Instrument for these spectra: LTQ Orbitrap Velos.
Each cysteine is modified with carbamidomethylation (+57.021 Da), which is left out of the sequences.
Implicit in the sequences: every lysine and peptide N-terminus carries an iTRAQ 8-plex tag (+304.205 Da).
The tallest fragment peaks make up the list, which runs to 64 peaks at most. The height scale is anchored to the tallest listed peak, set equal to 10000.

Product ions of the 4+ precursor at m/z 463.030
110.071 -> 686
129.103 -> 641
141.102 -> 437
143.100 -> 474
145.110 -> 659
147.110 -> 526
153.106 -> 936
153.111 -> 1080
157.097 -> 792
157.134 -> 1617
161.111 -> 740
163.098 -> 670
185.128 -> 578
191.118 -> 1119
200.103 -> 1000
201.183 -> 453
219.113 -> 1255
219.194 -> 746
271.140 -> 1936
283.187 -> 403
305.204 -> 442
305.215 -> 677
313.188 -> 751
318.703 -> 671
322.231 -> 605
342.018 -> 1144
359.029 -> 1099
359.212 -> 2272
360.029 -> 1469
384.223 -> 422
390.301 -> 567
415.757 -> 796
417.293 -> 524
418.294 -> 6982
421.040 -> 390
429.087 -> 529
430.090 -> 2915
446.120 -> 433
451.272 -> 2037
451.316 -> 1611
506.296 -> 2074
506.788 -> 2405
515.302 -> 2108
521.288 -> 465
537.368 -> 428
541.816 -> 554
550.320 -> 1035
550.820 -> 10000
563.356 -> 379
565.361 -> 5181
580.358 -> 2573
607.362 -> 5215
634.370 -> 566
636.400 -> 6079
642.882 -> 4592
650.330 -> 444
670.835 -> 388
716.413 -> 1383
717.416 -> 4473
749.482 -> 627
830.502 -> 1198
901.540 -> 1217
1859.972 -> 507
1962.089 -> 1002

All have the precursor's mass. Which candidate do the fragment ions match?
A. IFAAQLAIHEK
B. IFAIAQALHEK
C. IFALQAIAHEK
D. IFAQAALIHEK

Which one? B, IFAIAQALHEK. Match counts for b and y ions: 14 for A, 17 for B, 14 for C and 12 for D.

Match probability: 99%
Marked peaks:
- 110.071: Imm-H
- 157.134: internal AI-CO
- 185.128: internal AI
- 191.118: internal FA-CO
- 200.103: internal AQ
- 219.113: internal FA
- 271.140: internal AQA
- 305.215: whole tag
- 313.188: internal IAQ
- 359.212: y3++
- 384.223: internal AIAQ
- 390.301: a1
- 415.757: y4++
- 418.294: b1
- 451.272: y5++
- 451.316: y1
- 506.296: y6-H2O++
- 506.788: y6-NH3++
- 515.302: y6++
- 537.368: a2
- 541.816: y7-H2O++
- 550.820: y7++
- 565.361: b2
- 580.358: y2
- 607.362: y8++
- 634.370: y9-NH3++
- 636.400: b3
- 642.882: y9++
- 716.413: y10++
- 717.416: y3
- 749.482: b4
- 830.502: y4
- 901.540: y5